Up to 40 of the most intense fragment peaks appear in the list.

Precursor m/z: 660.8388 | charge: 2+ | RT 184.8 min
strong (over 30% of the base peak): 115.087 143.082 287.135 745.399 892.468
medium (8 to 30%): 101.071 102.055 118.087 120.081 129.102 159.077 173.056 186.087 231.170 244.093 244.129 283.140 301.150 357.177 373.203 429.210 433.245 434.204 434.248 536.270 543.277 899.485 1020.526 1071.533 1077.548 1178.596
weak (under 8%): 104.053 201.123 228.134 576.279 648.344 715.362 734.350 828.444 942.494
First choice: [Carbamyl]-VTGQFPWSSLR
Reliability: 0.99
Alternative assignments: -
Mods: carbamylation on the N-terminus | Molecular formula: C60H89N17O17 | Calculated monoisotopic mass: 1319.6622 Da | Intensity explained: 65% | Bonds covered: 6 of 10 | Protein's organism: Homo sapiens | Precursor neutral mass: 1319.663 Da | Stretches of unproven order: W7-R11
What each peak is: 648.34 is y5, 745.40 is y6, 373.20 is y6^2+, 892.47 is y7, 1020.53 is y8, 1077.55 is y9, 1178.60 is y10, 143.08 is b1, 244.13 is b2, 301.15 is b3, 429.21 is b4, 576.28 is b5, 283.14 is b3-H2O, 115.09 is a1, 159.08 is internal TG, 186.09 is internal GQ, 201.12 is internal SL, 287.14 is internal TGQ, 434.20 is internal TGQF, 101.07 is immonium Q, 120.08 is immonium F

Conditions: Species of origin: Homo sapiens. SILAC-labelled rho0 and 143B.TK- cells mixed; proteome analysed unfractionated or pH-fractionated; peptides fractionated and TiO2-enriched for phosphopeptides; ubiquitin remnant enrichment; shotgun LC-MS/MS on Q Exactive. Sample details: material: cells; strain: 143B.TK- and its rho0 derivative (mixed); method: SILAC labelling, Q Exactive; silac mix: rho0 cells versus parental 143B.TK- cells. Protease used: trypsin. Precursor fragmentation: HCD.